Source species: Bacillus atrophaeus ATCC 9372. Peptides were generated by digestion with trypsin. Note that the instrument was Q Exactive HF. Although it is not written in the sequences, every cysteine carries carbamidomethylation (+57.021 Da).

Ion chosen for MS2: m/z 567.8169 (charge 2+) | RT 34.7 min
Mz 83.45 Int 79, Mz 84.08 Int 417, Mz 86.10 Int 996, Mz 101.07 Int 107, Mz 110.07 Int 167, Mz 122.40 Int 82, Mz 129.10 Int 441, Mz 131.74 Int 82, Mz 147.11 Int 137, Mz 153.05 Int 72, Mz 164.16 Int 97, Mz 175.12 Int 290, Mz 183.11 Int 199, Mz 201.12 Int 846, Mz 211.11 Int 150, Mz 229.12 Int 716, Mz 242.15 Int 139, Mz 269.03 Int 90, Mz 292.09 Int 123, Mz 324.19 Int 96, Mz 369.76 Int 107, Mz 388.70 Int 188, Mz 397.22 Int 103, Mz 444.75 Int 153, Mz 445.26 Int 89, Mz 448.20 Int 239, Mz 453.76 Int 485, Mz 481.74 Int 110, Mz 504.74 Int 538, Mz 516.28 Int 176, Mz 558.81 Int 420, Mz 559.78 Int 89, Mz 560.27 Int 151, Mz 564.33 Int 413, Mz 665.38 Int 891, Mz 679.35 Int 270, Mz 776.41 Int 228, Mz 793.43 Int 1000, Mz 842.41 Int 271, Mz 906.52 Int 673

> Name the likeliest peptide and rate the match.
EVIQTFNKR (almost certain)

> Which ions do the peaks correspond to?
84.08 imm. K-17 | 86.10 imm. L/I | 101.07 imm. Q | 175.12 y1 | 201.12 a2 | 211.11 b2-18 | 229.12 b2 | 242.15 int IQ | 324.19 b3-18 | 388.70 y6-17(2+) | 397.22 y6(2+) | 444.75 y7-18(2+) | 453.76 y7(2+) | 558.81 precursor-18(2+) | 564.33 y4 | 665.38 y5 | 776.41 y6-17 | 793.43 y6 | 906.52 y7

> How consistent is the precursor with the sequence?
Against the calculated m/z of 567.8169, the error is -0.1 ppm.

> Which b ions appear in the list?
b2.

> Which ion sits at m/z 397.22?
The signal at m/z 397.22 corresponds to y6(2+), namely the last 6 residues (QTFNKR), charge 2+.